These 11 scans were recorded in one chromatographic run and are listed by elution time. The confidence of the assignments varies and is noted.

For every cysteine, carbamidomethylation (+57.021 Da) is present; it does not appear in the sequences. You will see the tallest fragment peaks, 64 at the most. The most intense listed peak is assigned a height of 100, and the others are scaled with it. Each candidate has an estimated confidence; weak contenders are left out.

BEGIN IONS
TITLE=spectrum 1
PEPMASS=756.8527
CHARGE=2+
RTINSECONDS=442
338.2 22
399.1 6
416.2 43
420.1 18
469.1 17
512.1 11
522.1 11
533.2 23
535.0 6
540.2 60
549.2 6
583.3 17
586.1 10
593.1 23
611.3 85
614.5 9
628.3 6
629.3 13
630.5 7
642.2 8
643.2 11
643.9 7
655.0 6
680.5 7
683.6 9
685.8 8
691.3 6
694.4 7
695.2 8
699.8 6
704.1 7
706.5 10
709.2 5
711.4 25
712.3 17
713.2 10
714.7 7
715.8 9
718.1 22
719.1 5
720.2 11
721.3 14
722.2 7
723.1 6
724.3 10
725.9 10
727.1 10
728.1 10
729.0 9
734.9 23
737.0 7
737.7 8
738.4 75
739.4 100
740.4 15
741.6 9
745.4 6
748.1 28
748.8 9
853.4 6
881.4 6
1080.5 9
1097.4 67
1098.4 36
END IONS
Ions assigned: 399.1: y4-17, 416.2: y4, 586.1: y10^2, 748.1: precursor-18^2, 853.4: a7, 881.4: b7, 1080.5: b9-17, 1097.4: b9, 1098.4: b9 M+1
Call: RGEQCIHTDSGPR
ID confidence: 90%
Alternative assignments: none in contention
Modified residues: only the fixed ones
Chemical formula: C59H97N23O22S
Explained intensity: 19%
Bonds covered: 3 of 12
Neutral mass: 1511.691 Da
Order not shown by the fragments: R1-E3, Q4-H7, T8-D9, S10-R13

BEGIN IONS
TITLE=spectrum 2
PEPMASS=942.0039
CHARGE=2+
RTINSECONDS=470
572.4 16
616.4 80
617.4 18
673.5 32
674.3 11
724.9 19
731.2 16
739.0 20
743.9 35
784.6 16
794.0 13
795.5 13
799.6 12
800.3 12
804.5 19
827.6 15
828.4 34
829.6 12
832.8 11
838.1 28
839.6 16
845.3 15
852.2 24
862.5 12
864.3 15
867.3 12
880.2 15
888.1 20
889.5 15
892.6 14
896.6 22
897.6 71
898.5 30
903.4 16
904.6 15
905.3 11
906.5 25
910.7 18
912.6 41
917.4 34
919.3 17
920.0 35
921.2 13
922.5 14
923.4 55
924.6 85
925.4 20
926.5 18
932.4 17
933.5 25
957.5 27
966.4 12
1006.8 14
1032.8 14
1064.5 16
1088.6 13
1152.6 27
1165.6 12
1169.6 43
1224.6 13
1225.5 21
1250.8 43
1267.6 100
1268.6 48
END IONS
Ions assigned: 616.4: y5, 617.4: y5 M+1, 838.1: y14^2, 906.5: y15^2, 957.5: y8, 1152.6: b10, 1267.6: b11, 1268.6: b11 M+1
Call: AHVTHHSRPEDKVTLR
ID confidence: 90%
Alternative assignments: none in contention
Modified residues: none
Chemical formula: C80H131N29O24
Explained intensity: 22%
Bonds covered: 5 of 15
Neutral mass: 1881.993 Da
Order not shown by the fragments: V3-R8, P9-E10, K12-R16

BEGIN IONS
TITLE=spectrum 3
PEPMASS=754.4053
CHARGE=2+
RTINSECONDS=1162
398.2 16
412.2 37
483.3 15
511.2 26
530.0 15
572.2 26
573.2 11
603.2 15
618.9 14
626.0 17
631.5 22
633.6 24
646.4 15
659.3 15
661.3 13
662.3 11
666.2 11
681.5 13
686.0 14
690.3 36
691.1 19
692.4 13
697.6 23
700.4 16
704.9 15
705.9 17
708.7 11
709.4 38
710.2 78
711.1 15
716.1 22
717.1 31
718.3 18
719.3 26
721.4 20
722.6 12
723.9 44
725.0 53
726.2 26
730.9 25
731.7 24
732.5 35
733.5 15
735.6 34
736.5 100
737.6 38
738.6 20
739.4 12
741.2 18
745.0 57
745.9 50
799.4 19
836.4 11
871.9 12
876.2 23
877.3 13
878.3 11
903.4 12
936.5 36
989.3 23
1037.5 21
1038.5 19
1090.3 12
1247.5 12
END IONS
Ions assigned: 412.2: b8^2, 572.2: y4, 573.2: y4 M+1, 690.3: y12^2, 709.4: b7, 745.0: precursor-18^2, 799.4: y6, 936.5: y7, 1037.5: y8
Call: KIASATHNIYAYR
ID confidence: 99%
Alternative assignments: none in contention
Modified residues: none
Chemical formula: C68H106N20O19
Explained intensity: 19%
Bonds covered: 6 of 12
Neutral mass: 1506.796 Da
Order not shown by the fragments: I2-A5, Y10-R13

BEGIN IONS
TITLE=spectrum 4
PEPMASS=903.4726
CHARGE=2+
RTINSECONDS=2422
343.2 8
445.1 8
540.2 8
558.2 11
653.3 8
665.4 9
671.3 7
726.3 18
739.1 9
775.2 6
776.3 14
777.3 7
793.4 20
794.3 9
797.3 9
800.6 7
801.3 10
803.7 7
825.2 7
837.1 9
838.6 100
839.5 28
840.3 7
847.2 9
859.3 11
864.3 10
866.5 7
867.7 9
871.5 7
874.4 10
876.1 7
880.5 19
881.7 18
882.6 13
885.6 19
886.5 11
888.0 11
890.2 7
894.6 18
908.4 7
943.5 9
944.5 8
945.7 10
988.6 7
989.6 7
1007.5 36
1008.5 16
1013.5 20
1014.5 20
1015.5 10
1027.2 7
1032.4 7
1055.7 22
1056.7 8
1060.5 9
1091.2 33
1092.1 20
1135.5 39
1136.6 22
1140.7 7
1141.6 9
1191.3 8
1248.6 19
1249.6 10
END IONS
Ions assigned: 445.1: b4, 540.2: b5-18, 558.2: b5, 653.3: b6-18, 665.4: y7, 671.3: b6, 739.1: y14^2, 776.3: y8-17, 777.3: y8-17 M+1, 793.4: y8, 794.3: y8 M+1, 880.5: b8-18, 894.6: precursor-18^2, 908.4: y9, 1007.5: y10, 1008.5: y10 M+1, 1013.5: b9, 1135.5: y11, 1136.6: y11 M+1, 1141.6: b10, 1248.6: y12, 1249.6: y12 M+1
Call: LSEDIIKVDQGTASMAK
ID confidence: 99%
Alternative assignments: none in contention
Modified residues: none
Chemical formula: C76H132N20O28S
Explained intensity: 37%
Bonds covered: 8 of 16
Neutral mass: 1804.931 Da
Order not shown by the fragments: L1-E3, G11-K17

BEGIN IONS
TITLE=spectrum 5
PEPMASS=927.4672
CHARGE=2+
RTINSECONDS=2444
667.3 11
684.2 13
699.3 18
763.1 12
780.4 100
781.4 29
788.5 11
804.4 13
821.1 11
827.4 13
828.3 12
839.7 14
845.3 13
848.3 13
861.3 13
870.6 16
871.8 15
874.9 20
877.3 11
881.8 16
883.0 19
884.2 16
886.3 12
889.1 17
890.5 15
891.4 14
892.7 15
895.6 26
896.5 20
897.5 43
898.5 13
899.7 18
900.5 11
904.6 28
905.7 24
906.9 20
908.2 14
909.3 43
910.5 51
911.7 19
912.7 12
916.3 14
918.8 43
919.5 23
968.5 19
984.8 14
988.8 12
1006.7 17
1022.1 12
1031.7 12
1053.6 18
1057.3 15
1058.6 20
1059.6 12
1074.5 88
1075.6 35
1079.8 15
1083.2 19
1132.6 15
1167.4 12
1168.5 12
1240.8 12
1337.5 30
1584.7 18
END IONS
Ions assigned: 667.3: y6, 780.4: y7, 781.4: y7 M+1, 870.6: y16^2, 895.6: y8, 918.8: precursor-18^2, 1053.6: y10, 1074.5: b10, 1075.6: b10 M+1, 1167.4: y11, 1337.5: y13
Call: NRFVGINASDINYSAGR
ID confidence: 90%
Alternative assignments: none in contention
Modified residues: none
Chemical formula: C79H124N26O26
Explained intensity: 31%
Bonds covered: 7 of 16
Neutral mass: 1852.920 Da
Order not shown by the fragments: R2-V4, G5-I6, A8-S9, N12-R17

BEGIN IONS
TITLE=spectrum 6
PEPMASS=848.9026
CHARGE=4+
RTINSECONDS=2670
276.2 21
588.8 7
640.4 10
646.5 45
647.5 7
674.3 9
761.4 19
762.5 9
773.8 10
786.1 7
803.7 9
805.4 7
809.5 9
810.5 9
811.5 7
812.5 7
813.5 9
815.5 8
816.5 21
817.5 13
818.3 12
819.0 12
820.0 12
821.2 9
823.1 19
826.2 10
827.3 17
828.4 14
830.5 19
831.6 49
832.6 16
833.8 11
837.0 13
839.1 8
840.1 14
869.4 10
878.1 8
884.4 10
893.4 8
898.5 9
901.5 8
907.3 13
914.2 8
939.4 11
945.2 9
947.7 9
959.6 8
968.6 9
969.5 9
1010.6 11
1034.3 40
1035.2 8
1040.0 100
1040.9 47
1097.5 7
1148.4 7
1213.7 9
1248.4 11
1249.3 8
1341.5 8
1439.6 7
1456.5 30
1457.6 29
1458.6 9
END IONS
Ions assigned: 276.2: y2, 646.5: y18^3, 674.3: y6, 761.4: y7, 762.5: y7 M+1, 884.4: b14^2, 898.5: y8 or b6, 907.3: b23^3, 969.5: y9, 1040.0: b27^3, 1097.5: b8, 1248.4: y23^2 or b21^2, 1341.5: b10, 1439.6: b11-17, 1456.5: b11, 1457.6: b11 M+1
Call: QRWTYYQAEDDPGREQTGLEAHSLGLDTR
ID confidence: 90%
Alternative assignments: none in contention
Modified residues: none
Chemical formula: C145H218N44O51
Explained intensity: 36%
Bonds covered: 8 of 28
Neutral mass: 3391.581 Da
Order not shown by the fragments: Q1-A8, E9-D10, P12-R14, E15-E20, A21-H22, L24-D27, T28-R29

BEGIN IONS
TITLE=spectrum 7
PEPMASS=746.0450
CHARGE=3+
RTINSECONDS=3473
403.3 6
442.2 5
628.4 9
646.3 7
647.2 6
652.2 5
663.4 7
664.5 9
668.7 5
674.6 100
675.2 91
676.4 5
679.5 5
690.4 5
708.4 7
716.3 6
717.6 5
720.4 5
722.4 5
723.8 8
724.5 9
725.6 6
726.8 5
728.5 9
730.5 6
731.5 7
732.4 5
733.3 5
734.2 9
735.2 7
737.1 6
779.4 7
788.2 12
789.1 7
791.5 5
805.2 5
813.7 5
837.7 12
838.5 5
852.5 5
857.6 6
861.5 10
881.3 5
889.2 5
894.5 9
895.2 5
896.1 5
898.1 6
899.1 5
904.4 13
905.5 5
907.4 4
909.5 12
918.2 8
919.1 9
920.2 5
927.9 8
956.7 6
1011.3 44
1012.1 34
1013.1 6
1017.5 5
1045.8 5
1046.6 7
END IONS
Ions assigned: 674.6: y6, 708.4: y13^2, 722.4: b6, 724.5: b13^2
Call: YCPTSLVLAISELDDNQIGK
ID confidence: 55%
Alternative assignments: none in contention
Neutral mass: 2235.113 Da

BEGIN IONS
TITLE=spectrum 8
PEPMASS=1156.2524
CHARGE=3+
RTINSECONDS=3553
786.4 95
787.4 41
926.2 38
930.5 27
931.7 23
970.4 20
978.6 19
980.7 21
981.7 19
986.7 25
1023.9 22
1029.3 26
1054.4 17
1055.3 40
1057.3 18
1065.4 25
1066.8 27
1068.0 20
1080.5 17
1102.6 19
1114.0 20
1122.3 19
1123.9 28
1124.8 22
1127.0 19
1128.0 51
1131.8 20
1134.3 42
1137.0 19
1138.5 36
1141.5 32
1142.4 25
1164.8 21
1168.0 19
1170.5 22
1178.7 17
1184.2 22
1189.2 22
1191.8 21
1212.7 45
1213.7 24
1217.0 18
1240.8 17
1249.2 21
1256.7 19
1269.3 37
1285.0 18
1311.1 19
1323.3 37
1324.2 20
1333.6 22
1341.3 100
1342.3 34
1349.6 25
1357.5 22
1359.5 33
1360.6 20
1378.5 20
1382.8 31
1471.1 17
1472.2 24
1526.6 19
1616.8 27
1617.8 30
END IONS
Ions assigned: 786.4: y7, 787.4: y7 M+1, 926.2: y17^2, 930.5: b8, 970.4: y9, 1023.9: b18^2 or y29^3, 1128.0: b20^2, 1141.5: y11, 1142.4: y11 M+1, 1212.7: y12, 1213.7: y12 M+1, 1249.2: b23^2, 1269.3: y24^2, 1341.3: b25^2, 1349.6: y13, 1359.5: b12, 1360.6: b12 M+1, 1471.1: y28^2, 1616.8: b15, 1617.8: b15 M+1
Call: YSFKGPHLVQSDGTVPFWAHAGNAIPSADQIR
ID confidence: 90%
Alternative assignments: none in contention
Modified residues: none
Chemical formula: C158H232N44O45
Explained intensity: 42%
Bonds covered: 9 of 31
Neutral mass: 3465.735 Da
Order not shown by the fragments: Y1-K4, G5-L8, V9-D12, G13-V15, P16-A19, G22-N23, A24-I25, P26-R32

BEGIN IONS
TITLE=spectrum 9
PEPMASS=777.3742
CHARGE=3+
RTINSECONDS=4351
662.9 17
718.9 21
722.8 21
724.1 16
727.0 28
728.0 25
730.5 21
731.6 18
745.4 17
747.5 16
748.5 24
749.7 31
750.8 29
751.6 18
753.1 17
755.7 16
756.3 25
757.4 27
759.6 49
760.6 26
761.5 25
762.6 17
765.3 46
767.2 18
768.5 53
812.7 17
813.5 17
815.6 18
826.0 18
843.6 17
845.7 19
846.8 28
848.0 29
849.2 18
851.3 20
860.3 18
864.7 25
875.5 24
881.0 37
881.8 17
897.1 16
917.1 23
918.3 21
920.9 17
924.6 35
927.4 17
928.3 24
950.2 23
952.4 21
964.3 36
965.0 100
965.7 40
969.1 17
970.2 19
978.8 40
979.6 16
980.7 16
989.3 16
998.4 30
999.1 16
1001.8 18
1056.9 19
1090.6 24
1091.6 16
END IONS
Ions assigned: 952.4: y7, 978.8: y16^2
Call: AGMNQKESSRSAMMYIQELR
ID confidence: 90%
Alternative assignments: none in contention
Modified residues: none
Chemical formula: C95H160N30O32S3
Explained intensity: 4%
Bonds covered: 2 of 19
Neutral mass: 2329.101 Da
Order not shown by the fragments: A1-N4, Q5-M13, M14-R20

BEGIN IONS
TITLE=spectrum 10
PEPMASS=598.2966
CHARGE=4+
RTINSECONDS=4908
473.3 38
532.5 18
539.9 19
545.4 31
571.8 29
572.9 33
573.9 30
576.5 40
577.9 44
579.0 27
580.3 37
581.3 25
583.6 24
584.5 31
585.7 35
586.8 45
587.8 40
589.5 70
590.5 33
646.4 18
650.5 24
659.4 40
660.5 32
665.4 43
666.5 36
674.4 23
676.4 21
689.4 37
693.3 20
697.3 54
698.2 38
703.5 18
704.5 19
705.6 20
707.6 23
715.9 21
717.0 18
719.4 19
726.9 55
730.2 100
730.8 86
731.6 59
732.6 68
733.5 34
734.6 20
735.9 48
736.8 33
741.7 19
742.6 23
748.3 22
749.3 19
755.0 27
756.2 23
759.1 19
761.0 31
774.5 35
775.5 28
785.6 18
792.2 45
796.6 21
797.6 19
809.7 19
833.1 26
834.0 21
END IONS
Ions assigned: 473.3: y5, 659.4: y6, 665.4: b12^2, 676.4: b7-18, 774.5: y7
Call: AIVVDPVHGFMYWTDWGTPAK
ID confidence: 90%
Alternative assignments: none in contention
Modified residues: none
Chemical formula: C114H160N26O29S
Explained intensity: 8%
Bonds covered: 4 of 20
Neutral mass: 2389.157 Da
Order not shown by the fragments: A1-Y12, W13-T14, G17-K21

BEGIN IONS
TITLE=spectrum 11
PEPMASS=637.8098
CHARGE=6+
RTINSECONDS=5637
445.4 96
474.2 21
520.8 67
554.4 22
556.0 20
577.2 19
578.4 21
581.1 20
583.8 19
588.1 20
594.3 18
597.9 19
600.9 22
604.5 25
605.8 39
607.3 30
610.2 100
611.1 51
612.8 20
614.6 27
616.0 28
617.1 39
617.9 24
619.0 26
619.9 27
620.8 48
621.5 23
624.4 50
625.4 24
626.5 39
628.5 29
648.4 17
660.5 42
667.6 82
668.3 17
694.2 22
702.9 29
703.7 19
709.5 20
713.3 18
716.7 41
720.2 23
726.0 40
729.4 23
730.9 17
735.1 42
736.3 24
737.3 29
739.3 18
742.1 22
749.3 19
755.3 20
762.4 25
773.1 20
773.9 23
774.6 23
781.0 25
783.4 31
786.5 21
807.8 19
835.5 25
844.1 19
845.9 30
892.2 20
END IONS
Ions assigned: 667.6: y12^2, 713.3: y6
Call: DFETLENWMLQTLNEEPATPEPEAEPPRAPELK
ID confidence: 90%
Alternative assignments: none in contention
Modified residues: none
Chemical formula: C169H257N41O58S
Explained intensity: 5%
Bonds covered: 2 of 32
Neutral mass: 3820.815 Da
Order not shown by the fragments: D1-E21, P22-P27, R28-K33

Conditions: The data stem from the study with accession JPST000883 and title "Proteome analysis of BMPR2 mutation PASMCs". Species sampled: Mus musculus. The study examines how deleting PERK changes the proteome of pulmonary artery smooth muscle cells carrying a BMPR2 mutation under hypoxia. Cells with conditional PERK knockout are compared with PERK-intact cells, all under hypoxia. Sample details: material: pulmonary artery smooth muscle cells; treatment: hypoxia. Digested with trypsin. Spectra from Orbitrap Fusion ETD. Fragment m/z values are accurate only to about 0.5.